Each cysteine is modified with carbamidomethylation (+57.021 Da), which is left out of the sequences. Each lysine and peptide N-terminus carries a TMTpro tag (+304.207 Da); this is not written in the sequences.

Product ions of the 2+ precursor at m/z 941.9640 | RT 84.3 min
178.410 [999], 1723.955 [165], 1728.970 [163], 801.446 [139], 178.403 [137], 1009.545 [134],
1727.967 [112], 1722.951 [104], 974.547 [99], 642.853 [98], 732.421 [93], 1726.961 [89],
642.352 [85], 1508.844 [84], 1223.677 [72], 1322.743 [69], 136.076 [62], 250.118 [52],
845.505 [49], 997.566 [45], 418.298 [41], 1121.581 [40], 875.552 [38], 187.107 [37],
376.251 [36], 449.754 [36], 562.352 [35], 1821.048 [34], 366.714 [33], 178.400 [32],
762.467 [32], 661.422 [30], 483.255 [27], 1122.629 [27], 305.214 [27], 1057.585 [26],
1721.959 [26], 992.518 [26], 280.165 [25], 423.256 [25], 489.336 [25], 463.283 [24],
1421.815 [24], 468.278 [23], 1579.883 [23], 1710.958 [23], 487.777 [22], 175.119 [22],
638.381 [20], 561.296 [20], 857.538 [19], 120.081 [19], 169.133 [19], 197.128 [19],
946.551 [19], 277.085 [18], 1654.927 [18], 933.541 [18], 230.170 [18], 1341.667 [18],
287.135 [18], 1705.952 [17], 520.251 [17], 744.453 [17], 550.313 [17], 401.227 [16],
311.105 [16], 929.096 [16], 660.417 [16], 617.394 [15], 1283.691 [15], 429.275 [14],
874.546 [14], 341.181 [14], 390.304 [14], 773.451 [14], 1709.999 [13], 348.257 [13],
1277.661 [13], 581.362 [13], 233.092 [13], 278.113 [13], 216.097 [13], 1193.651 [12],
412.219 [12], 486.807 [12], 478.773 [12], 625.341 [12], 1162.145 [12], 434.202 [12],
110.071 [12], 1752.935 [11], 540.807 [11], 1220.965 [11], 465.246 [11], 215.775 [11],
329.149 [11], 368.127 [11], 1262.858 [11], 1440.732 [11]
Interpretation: IAQDLEM(ox)YGVNYF, very likely
Modifications: oxidation on M7
Monoisotopic mass: 1881.9143 Da
Precursor error: -0.5 ppm
Observed mass: 1881.913 Da
Cleavage: one end was not made by the enzyme
Fragment ions:
120.081	imm. F
136.076	imm. Y
305.214	tag ion
329.149	y2
390.304	a1
418.298	b1
489.336	b2
617.394	b3
732.421	b4
845.505	b5
946.551	a6
974.547	b6
1057.585	b7-64
1121.581	b7
1277.661	b9-64
1341.667	b9
1440.732	b10

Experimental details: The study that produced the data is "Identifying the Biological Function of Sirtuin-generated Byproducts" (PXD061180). Taxon: Homo sapiens. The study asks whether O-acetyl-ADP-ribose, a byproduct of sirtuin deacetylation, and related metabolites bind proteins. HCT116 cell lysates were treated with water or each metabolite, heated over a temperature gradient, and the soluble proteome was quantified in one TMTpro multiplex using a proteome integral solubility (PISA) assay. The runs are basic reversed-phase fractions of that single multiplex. Sample details: strain: HCT116; material: cell lysate; extract: soluble fraction after 48-58 °C heat gradient; multiplexed treatments: water control, O-acetyl-ADP-ribose, ADP-ribose, nicotinamide, NAD, AMP (1 mM each). The proteins were cleaved with trypsin. Mass spectrometer Orbitrap Fusion Lumos, fragmentation HCD.